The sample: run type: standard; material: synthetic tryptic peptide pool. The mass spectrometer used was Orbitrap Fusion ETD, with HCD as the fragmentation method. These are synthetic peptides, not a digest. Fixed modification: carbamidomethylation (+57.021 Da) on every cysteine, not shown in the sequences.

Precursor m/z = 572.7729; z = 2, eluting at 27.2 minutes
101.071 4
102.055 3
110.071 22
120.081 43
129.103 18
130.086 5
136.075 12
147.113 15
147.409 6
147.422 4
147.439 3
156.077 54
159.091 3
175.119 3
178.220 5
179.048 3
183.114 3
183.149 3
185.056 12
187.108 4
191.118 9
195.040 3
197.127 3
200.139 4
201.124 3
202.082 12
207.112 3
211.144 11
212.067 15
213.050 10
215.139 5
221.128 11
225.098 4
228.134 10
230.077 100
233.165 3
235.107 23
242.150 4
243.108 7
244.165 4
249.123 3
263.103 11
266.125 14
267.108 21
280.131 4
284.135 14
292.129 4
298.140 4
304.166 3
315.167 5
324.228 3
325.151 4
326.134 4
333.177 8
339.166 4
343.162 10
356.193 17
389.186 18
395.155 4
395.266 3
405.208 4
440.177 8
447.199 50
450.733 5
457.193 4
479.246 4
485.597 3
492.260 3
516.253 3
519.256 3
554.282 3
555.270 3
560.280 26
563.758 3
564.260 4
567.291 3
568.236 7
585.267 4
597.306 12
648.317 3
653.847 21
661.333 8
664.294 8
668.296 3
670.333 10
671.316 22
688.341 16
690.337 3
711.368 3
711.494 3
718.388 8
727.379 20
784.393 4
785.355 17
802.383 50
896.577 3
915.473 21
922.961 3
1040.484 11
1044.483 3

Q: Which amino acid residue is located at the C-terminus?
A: Histidine, H.

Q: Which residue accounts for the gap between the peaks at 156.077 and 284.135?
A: Delta = 128.058; match: glutamine (Q) (residue mass 128.059).

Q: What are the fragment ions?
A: 101.071 (Imm-Q); 110.071 (Imm-H); 136.075 (Imm-Y); 156.077 (y_1); 200.139 (internal-NL-CO); 202.082 (a_2); 212.067 (b_2-H2O); 213.050 (b_2-NH3); 228.134 (internal-NL); 230.077 (b_2); 242.150 (internal-QL); 243.108 (internal-NQ); 266.125 (y_2-H2O); 267.108 (y_2-NH3); 284.135 (y_2); 292.129 (internal-YQ); 315.167 (a_3); 325.151 (b_3-H2O); 326.134 (b_3-NH3); 343.162 (b_3); 356.193 (internal-LNQ); 405.208 (internal-QLY); 440.177 (b_4-NH3); 447.199 (y_3); 519.256 (internal-NQLY); 560.280 (y_4); 564.260 (precursor-NH3²⁺); 568.236 (b_5-NH3); 585.267 (b_5); 671.316 (y_5-NH3); 688.341 (y_5); 785.355 (y_6-NH3); 802.383 (y_6); 915.473 (y_7)

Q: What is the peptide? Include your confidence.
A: DNLNQLYQH
Reliability: very strong, 99%
Close rivals: -

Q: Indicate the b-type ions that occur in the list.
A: b2, b3 and b5.

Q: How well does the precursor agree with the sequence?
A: Expected m/z 572.7727; deviation +0.3 ppm.